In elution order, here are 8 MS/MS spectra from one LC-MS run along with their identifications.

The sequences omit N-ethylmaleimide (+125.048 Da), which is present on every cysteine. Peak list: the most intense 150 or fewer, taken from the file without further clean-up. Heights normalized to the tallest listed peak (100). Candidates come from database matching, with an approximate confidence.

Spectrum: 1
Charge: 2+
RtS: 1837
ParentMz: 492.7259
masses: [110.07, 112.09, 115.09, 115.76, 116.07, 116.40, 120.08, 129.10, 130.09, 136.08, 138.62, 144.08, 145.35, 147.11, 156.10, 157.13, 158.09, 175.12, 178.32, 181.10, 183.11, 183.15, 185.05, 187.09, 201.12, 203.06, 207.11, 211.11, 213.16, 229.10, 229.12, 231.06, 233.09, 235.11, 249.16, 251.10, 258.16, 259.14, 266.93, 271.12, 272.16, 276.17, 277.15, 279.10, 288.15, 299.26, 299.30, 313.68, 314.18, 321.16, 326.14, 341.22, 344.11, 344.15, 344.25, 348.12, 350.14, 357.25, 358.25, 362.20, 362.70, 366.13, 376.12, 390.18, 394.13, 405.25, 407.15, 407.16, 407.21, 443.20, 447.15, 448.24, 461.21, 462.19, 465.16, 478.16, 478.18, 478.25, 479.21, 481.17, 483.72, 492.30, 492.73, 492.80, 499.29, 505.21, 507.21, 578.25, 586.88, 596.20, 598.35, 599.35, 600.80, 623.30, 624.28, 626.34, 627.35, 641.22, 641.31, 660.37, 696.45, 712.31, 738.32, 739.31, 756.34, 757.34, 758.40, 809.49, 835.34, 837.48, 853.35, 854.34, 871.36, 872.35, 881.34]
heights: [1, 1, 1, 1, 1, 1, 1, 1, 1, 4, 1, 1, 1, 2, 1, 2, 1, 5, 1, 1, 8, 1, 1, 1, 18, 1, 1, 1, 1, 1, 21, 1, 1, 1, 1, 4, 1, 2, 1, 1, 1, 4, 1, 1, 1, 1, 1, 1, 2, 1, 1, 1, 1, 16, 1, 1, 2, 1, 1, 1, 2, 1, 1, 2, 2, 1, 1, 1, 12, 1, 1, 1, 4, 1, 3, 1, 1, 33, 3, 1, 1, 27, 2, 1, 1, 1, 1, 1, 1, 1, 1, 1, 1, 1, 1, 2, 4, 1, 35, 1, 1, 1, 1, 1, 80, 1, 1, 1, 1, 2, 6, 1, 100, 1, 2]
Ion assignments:
175.12 y1
276.17 y2
407.21 y3
478.25 y4
641.31 y5
321.16 y5++
756.34 y6
871.36 y7
229.12 b2
344.15 b3
507.21 b4
578.25 b5
158.09 y1-NH3
258.16 y2-H2O
259.14 y2-NH3
390.18 y3-NH3
623.30 y5-H2O
624.28 y5-NH3
738.32 y6-H2O
739.31 y6-NH3
853.35 y7-H2O
854.34 y7-NH3
211.11 b2-H2O
326.14 b3-H2O
201.12 a2
479.21 a4
483.72 precursor-H2O++
492.73 precursor++
203.06 int DD-CO
207.11 int YA-CO
231.06 int DD
233.09 int MT
235.11 int YA
251.10 int DY-CO
279.10 int DY
350.14 int DYA
394.13 int DDY
465.16 int DDYA
481.17 int DYAM
112.09 Imm-R-NH3
136.08 Imm-Y
757.34 y6 isotope
Ranking:
- IDDYAMTR, probability 99%
PTMs: none
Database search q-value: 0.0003
Precursor neutral mass: 983.437 Da

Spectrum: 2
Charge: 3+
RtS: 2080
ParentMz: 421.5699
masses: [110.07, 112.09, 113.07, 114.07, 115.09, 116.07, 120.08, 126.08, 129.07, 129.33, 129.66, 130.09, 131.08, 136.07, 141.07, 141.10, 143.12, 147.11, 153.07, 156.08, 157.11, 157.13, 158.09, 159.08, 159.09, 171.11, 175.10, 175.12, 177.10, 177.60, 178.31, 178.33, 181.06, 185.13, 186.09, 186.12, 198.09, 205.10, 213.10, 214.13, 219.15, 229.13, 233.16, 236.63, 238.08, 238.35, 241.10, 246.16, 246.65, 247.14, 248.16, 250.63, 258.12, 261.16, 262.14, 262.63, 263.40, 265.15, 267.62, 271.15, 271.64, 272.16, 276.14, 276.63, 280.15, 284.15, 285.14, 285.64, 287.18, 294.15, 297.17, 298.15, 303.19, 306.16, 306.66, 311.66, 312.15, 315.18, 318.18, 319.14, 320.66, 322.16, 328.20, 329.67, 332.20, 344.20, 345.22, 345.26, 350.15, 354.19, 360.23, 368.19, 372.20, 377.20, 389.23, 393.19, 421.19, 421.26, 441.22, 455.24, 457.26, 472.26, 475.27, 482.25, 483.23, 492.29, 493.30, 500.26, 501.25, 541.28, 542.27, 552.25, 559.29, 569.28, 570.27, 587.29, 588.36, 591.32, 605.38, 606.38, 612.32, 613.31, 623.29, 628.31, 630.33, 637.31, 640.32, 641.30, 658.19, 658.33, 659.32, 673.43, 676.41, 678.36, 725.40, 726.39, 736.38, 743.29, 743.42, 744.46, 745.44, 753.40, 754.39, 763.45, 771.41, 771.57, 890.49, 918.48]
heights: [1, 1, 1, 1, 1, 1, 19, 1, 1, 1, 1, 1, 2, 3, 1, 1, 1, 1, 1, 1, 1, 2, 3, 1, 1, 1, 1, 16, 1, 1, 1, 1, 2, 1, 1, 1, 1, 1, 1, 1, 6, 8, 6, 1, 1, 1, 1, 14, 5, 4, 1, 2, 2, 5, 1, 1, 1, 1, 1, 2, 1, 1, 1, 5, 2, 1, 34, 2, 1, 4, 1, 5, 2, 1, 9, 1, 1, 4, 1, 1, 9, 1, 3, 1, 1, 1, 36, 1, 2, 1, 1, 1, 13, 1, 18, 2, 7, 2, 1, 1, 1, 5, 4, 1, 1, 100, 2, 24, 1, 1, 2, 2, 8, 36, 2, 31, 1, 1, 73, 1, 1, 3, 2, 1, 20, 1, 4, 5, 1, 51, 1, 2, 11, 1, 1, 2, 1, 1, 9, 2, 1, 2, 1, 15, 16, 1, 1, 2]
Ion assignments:
175.12 y1
246.16 y2
345.22 y3
492.29 y4
246.65 y4++
605.38 y5
303.19 y5++
676.41 y6
763.45 y7
214.13 b2
315.18 b3
158.09 b3++
372.20 b4
500.26 b5
250.63 b5++
587.29 b6
294.15 b6++
658.33 b7
329.67 b7++
771.41 b8
918.48 b9
157.11 y1-H2O
229.13 y2-NH3
328.20 y3-NH3
475.27 y4-NH3
745.44 y7-H2O
297.17 b3-H2O
298.15 b3-NH3
354.19 b4-H2O
177.60 b4-H2O++
482.25 b5-H2O
483.23 b5-NH3
569.28 b6-H2O
570.27 b6-NH3
285.14 b6-H2O++
285.64 b6-NH3++
640.32 b7-H2O
641.30 b7-NH3
320.66 b7-H2O++
753.40 b8-H2O
754.39 b8-NH3
287.18 a3
344.20 a4
472.26 a5
559.29 a6
630.33 a7
743.42 a8
890.49 a9
131.08 int GT-CO
141.07 int GT-H2O
143.12 int VA-CO
157.13 int AL-CO
159.08 int GT
171.11 int VA
185.13 int AL
186.09 int GQ
219.15 int FV-CO
233.16 int LF-CO
247.14 int FV
261.16 int LF
272.16 int SAL
318.18 int FVA
332.20 int ALF
360.23 int LFV
112.09 Imm-R-NH3
120.08 Imm-F
493.30 y4 isotope
606.38 y5 isotope
Ranking:
- RGTGQSALFVAR, probability 99%
PTMs: none
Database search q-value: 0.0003
Precursor neutral mass: 1261.688 Da

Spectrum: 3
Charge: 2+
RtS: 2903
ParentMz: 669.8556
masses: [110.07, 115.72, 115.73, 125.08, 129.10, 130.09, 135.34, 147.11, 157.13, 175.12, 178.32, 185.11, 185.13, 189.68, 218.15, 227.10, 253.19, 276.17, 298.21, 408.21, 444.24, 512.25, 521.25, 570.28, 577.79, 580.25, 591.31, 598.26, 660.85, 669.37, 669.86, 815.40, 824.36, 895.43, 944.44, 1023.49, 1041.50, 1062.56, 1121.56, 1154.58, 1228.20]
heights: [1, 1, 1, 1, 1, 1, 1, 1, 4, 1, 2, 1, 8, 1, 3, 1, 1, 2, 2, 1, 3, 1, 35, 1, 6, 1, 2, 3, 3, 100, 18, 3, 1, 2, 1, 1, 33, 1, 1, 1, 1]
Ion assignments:
147.11 y1
218.15 y2
444.24 y4
591.31 y5
815.40 y7
408.21 y7++
944.44 y8
1041.50 y9
521.25 y9++
1154.58 y10
577.79 y10++
185.13 b2
298.21 b3
1121.56 b10
129.10 y1-H2O
130.09 y1-NH3
1023.49 y9-H2O
512.25 y9-H2O++
157.13 a2
660.85 precursor-H2O++
227.10 int PE
598.26 int PESHF
110.07 Imm-H
Ranking:
- ALIPESHFPEAK, probability 99%
PTMs: none
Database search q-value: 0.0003
Precursor neutral mass: 1337.697 Da

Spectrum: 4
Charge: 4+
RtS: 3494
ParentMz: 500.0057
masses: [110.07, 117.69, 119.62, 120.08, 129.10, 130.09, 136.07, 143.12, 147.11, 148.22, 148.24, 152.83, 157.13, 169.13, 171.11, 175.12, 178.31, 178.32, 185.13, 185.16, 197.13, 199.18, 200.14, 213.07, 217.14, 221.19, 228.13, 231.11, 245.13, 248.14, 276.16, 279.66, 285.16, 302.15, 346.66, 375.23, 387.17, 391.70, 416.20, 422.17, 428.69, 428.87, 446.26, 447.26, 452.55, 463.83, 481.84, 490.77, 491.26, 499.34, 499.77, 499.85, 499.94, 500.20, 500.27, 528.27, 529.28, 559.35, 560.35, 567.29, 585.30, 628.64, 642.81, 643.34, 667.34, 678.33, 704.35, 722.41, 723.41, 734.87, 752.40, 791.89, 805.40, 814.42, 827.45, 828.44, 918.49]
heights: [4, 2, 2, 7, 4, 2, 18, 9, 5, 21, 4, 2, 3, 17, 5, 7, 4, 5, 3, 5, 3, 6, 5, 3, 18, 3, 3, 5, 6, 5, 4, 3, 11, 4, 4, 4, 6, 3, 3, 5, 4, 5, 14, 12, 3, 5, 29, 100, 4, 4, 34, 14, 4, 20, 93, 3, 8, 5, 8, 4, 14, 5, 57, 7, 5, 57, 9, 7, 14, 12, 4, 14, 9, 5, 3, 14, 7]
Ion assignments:
175.12 y1
567.29 y5
704.35 y6
805.40 y7
918.49 y8
528.27 y9++
585.30 y11++
642.81 y12++
428.87 y12+++
678.33 y13++
452.55 y13+++
734.87 y14++
791.89 y15++
628.64 y18+++
245.13 b2
302.15 b3
529.28 b5
828.44 b8
217.14 a2
143.12 int GL-CO
157.13 int LA-CO
171.11 int GL
185.13 int LA
200.14 int LN-CO
228.13 int LN
285.16 int GLN
416.20 int MGLN
110.07 Imm-H
136.07 Imm-Y
Ranking:
- IMGLNLADGGHLTHGAYTR, probability 99%
PTMs: none
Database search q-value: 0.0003
Precursor neutral mass: 1995.994 Da

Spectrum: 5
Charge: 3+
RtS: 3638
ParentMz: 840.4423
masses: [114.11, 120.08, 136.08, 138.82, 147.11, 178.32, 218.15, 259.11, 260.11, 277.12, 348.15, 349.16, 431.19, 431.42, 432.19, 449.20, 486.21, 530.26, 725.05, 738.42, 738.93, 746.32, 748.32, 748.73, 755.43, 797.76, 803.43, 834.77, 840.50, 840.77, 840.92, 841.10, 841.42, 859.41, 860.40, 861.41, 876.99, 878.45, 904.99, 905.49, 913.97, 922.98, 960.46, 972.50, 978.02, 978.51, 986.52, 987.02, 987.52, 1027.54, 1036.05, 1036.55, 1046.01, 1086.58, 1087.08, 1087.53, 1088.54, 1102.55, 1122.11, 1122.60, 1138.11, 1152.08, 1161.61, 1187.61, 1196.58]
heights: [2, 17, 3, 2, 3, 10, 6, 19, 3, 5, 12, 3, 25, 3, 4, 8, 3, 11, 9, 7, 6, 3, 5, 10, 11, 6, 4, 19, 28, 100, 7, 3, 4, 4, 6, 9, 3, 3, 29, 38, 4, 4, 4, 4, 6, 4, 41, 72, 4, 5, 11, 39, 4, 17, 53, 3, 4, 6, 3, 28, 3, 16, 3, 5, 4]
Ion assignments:
147.11 y1
218.15 y2
738.42 y13++
904.99 y16++
986.52 y17++
1036.05 y18++
1086.58 y19++
1122.11 y20++
277.12 b2
348.15 b3
449.20 b4
1027.54 y18-NH3++
259.11 b2-H2O
431.19 b4-H2O
530.26 b5-H2O
834.77 precursor-NH3+++
120.08 Imm-F
136.08 Imm-Y
260.11 b2-H2O isotope
349.16 b3 isotope
432.19 b4-H2O isotope
738.93 y13++ isotope
905.49 y16++ isotope
987.02 y17++ isotope
987.52 y17++ 2nd isotope
Ranking:
- [Acetyl]-SFATVYGFEGNPRTRVQHIVAK, probability 90%
PTMs: acetylation on the N-terminus
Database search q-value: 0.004
Precursor neutral mass: 2518.305 Da

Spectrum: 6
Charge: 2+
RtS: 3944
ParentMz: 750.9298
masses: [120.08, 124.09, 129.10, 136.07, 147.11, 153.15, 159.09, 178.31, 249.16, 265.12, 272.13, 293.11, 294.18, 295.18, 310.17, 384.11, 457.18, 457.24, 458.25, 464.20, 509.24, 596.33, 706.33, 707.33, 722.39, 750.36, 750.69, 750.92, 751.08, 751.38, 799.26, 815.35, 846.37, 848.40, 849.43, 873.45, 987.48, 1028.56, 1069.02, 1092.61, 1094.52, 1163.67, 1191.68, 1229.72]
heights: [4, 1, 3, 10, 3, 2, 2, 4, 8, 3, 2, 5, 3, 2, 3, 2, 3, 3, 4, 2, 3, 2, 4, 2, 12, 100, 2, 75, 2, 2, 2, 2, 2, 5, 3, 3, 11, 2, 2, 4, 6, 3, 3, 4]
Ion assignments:
147.11 y1
310.17 y2
1229.72 y12
272.13 b2
1092.61 b11
1191.68 b12
596.33 b12++
129.10 y1-H2O
750.92 precursor++
136.07 Imm-Y
Ranking:
- RDPLGIGAIAQVYK, probability 90%
PTMs: none
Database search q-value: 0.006
Precursor neutral mass: 1499.845 Da

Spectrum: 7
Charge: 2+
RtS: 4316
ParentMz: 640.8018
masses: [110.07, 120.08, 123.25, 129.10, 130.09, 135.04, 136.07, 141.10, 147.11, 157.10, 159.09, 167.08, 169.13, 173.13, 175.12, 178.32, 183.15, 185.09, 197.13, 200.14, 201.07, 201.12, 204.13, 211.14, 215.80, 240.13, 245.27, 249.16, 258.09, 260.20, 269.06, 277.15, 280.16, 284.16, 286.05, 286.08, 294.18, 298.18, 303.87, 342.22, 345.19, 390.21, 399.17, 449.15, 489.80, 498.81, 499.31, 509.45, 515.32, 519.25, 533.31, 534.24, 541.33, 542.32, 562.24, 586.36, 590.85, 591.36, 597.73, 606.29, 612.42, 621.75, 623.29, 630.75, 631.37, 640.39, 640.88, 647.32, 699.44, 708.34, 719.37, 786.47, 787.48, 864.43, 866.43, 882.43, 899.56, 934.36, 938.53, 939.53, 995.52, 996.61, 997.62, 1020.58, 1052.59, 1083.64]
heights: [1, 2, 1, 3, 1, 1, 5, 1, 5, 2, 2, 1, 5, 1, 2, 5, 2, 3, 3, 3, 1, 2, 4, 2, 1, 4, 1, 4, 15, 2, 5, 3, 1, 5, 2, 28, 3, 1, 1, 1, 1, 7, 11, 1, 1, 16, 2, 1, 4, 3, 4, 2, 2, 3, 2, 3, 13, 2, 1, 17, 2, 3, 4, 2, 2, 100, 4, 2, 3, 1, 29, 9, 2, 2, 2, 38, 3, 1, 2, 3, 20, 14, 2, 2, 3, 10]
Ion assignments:
147.11 y1
204.13 y2
390.21 y3
519.25 y4
606.29 y5
719.37 y6
882.43 y7
995.52 y8
286.08 b2
399.17 b3
129.10 y1-H2O
130.09 y1-NH3
864.43 y7-H2O
258.09 a2
173.13 int LS-CO
201.12 int LS
249.16 int LY-CO
277.15 int LY
136.07 Imm-Y
159.09 Imm-W
Ranking:
- GCLYLSEWGK, probability 99%
PTMs: only the fixed ones
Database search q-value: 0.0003
Precursor neutral mass: 1279.589 Da

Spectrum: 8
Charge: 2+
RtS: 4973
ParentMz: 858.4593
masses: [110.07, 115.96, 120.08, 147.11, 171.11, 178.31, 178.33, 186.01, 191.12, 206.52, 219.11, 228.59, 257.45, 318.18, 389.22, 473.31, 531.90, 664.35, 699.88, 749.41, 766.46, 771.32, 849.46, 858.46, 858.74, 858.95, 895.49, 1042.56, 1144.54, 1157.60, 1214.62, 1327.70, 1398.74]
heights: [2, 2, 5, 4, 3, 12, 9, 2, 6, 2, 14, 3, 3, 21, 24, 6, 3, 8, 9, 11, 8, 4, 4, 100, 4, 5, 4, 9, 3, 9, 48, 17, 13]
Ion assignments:
147.11 y1
473.31 y5
766.46 y8
895.49 y9
1042.56 y10
1157.60 y11
1214.62 y12
1327.70 y13
664.35 y13++
1398.74 y14
699.88 y14++
749.41 y15++
219.11 b2
318.18 b3
389.22 b4
1144.54 b11
191.12 a2
849.46 precursor-H2O++
858.46 precursor++
171.11 int VA
110.07 Imm-H
120.08 Imm-F
Ranking:
- AFVAIGDFEGHVGLGVK, probability 99%
PTMs: none
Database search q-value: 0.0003
Precursor neutral mass: 1714.904 Da

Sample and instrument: The study covers Yarrowia lipolytica and Rhodotorula toruloides. Experimental condition: strain: IFO0880; material: cells; method: label-free data-dependent acquisition, Orbitrap Fusion Lumos. Digestion protease: trypsin. For these spectra the fragmentation method was HCD.